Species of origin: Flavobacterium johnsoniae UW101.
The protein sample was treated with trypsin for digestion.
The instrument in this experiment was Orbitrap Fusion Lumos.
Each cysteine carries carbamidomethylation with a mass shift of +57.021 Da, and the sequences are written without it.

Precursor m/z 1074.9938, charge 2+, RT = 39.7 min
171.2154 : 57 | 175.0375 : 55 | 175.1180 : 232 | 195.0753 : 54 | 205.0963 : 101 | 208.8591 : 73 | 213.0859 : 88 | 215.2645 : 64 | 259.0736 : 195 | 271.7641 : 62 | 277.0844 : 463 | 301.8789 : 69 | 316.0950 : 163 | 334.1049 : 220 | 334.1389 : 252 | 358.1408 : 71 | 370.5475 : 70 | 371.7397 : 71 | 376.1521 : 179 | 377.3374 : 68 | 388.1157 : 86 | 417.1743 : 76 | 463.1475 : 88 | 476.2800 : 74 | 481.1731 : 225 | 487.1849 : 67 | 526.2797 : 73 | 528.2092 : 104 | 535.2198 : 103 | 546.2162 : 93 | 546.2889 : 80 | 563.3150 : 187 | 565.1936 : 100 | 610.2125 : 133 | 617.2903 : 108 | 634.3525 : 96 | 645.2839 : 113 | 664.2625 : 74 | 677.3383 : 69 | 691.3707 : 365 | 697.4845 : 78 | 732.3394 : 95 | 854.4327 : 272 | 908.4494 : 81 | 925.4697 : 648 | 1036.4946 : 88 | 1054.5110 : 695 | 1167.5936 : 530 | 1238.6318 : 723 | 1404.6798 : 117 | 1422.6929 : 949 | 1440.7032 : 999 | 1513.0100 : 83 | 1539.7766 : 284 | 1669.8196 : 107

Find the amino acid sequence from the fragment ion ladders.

Neutral mass 2147.973 Da (precursor m/z 1074.9938, 2+).

y ions, from the C-terminus, starting at water plus a proton (19.018):
y1 175.1180: +156.1002 = R
y 476.2800: +301.1620 = an open gap
y 563.3150: +87.0350 = S
y 634.3525: +71.0375 = A
y 691.3707: +57.0182 = G
y 854.4327: +163.0620 = Y
y 925.4697: +71.0370 = A
y 1054.5110: +129.0413 = E
y 1167.5936: +113.0826 = L/I
y 1238.6318: +71.0382 = A
y 1440.7032: +202.0714 = a gap that may be A + M, or D + S (this step gives no order)
y 1539.7766: +99.0734 = V
What is left from the last y ion to MH+: 609.20 = an open gap

Take a proton (1.007) as the start and read the b series from the N-terminus:
b2 205.0963: +204.0890 = a gap that may be F + G (this step gives no order)
b3 334.1389: +129.0426 = E
b4 481.1731: +147.0342 = M(+15.99)
b5 610.2125: +129.0394 = E

These singly charged ions give only part of the sequence: <204.0890>EM(+15.99)EV<202.0714>ALEAYGAS<301.1620>R. Mass does not tell L from I, so L stands for either.

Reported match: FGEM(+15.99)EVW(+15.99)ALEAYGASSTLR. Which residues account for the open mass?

Gap 204.0890 -> FG (204.090)
Gap 202.0714 -> W(+15.99) (202.074)
Gap 301.1620 -> STL (301.164)
Whole peptide: calculated 2147.983 Da, measured 2147.973.

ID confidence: 90%
Peak annotations: y1 (175.12), b2 (205.10), internal-EM(+15.99)-18 (259.07), internal-EM(+15.99) (277.08), internal-GEM(+15.99)-18 (316.10), internal-GEM(+15.99) (334.10), b3 (334.14), internal-M(+15.99)EV-18 (358.14), internal-M(+15.99)EV (376.15), b4-64 (417.17), internal-GEM(+15.99)E (463.15), y4 (476.28), b4 (481.17), b5-64 (546.22), y5-17 (546.29), y5 (563.32), b5 (610.21), y6 (634.35), b6-64 (645.28), y7 (691.37), y8 (854.43), y9 (925.47), y10-18 (1036.49), y10 (1054.51), y11 (1167.59), y12 (1238.63), y13-18 (1422.69), y13 (1440.70), y14 (1539.78)